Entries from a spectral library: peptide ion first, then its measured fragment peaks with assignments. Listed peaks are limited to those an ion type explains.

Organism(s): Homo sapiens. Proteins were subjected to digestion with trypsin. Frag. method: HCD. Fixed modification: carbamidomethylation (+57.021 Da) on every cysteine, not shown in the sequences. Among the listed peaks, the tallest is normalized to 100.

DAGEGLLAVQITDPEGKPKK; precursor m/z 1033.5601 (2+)
101.071=17(imm Q) 102.055=14(imm E) 129.102=60(y1-H2O) 130.086=10(y1-NH3) 147.112=21(y1)
159.076=7(a2) 185.092=8(int. DP-CO) 186.123=15(int. GK) 187.071=29(b2) 199.107=8(int. PE-CO)
213.087=13(int. DP) 226.154=25(int. KP) 227.102=19(int. PE) 244.092=36(b3) 258.107=8(int. AGE)
284.124=14(int. PEG) 284.195=11(int. GLL) 299.171=9(int. AVQ) 357.175=8(int. GEGL) 372.260=33(y3)
412.216=37(int. PEGK) 430.153=11(b5) 515.244=13(a6) 525.230=15(b6-H2O) 543.239=19(b6)
557.377=16(y5) 637.362=7(int. PEGKPK) 638.310=9(b7-H2O) 656.322=11(b7) 709.348=7(b8-H2O)
727.357=14(b8) 783.470=100(y7) 999.546=14(y9) 1112.623=10(y10) 1223.649=10(y11-NH3)
1240.679=7(y11) 1339.759=16(y12) 1410.811=13(y13)
P(correct): 0.99

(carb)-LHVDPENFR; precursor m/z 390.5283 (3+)
102.055=26(imm E) 110.071=13(imm H) 120.081=18(imm F) 129.102=5(a1) 158.092=3(y1-NH3)
175.119=19(y1) 199.108=4(int. PE-CO) 227.102=5(int. PE) 234.123=6(int. NF-CO) 237.134=3(int. HV)
254.630=2(b4^2+) 262.118=3(int. NF) 266.161=3(a2) 294.156=34(b2) 305.161=6(y2-NH3)
322.187=21(y2) 322.661=10(y5-H2O^2+) 323.151=2(y5-NH3^2+) 331.666=9(y5^2+) 352.161=17(int. HVD)
365.229=2(a3) 393.224=12(b3) 419.203=13(y3-NH3) 436.230=92(y3) 508.251=100(b4)
547.261=39(y4-H2O) 548.242=6(y4-NH3) 565.272=14(y4) 605.304=21(b5) 645.299=3(y5-NH3)
662.325=5(y5) 734.346=3(b6)
P(correct): 0.99

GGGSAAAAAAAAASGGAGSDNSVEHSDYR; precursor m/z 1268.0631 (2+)
338.185=100(y2) 383.168=26(b6-H2O) 454.208=16(b7-H2O) 525.245=46(b8-H2O) 540.246=33(y4)
543.257=32(b8) 596.284=40(b9-H2O) 614.293=48(b9) 677.300=42(y5) 738.353=14(b11-H2O)
756.376=54(b11) 806.348=39(y6) 827.402=33(b12) 1032.454=16(y22^2+) 1067.986=16(y23^2+)
1106.493=53(y9) 1259.069=62(prec-H2O^2+) 1365.574=37(y12) 1429.633=14(b20) 1493.635=35(y14)
1550.645=52(y15) 1637.690=63(y16) 1708.752=61(y17) 1779.768=63(y18) 1850.786=59(y19)
1921.824=27(y20) 1995.899=16(b25)
P(correct): 0.99